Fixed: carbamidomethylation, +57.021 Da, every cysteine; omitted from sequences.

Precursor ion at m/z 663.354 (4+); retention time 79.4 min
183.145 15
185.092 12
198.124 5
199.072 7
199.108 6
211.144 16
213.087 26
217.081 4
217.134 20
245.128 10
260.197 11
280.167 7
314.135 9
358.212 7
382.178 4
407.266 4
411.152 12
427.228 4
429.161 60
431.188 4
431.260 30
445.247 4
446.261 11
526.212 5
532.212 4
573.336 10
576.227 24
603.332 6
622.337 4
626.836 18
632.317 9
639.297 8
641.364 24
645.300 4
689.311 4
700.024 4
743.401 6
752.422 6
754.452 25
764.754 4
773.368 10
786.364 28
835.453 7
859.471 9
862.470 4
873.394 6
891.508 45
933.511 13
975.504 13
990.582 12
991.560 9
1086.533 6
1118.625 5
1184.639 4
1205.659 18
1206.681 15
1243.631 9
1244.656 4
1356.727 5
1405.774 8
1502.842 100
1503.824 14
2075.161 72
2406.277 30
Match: FPDTDPLFSKPTVSQVHLSFFIK (99%)
Elemental formula: C127H188N28O34 | Theoretical neutral mass: 2649.3843 Da | Share of listed intensity explained: 74% | Bonds covered: 14 of 22 | Source protein: arginine--tRNA ligase (SMACR_08028, A0A8S8ZRE2) | Position in protein: 186-208 | Organism: Sordaria macrospora | Precursor neutral mass: 2649.387 Da | Order not fixed by the main ion series: F1-P2, D3-D5, P6-L7, S9-K10, T12-V13, S19-F20, I22-K23
Fragment matches: 260.20 = y2; 407.27 = y3; 641.36 = y5; 754.45 = y6; 891.51 = y7; 446.26 = y7²⁺; 990.58 = y8; 1118.63 = y9; 1205.66 = y10; 603.33 = y10²⁺; 1405.77 = y12; 1502.84 = y13; 859.47 = y15²⁺; 573.34 = y15³⁺; 622.34 = y16³⁺; 2075.16 = y18; 2406.28 = y21; 245.13 = b2; 576.23 = b5; 786.36 = b7; 743.40 = y13-NH3²⁺; 1243.63 = b22-H2O²⁺; 217.13 = a2; 185.09 = internal-PD-CO; 199.07 = internal-DT-H2O; 199.11 = internal-PT; 211.14 = internal-PL; 213.09 = internal-PD; 217.08 = internal-DT; 314.14 = internal-PDT; 358.21 = internal-PLF; 382.18 = internal-SFF; 429.16 = internal-PDTD; 445.25 = internal-PLFS; 526.21 = internal-PDTDP; 639.30 = internal-PDTDPL

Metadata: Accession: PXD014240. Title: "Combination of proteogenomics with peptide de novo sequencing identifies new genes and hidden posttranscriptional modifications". In terms of species, the sample is from Sordaria macrospora. Digestion of the proteins employed trypsin.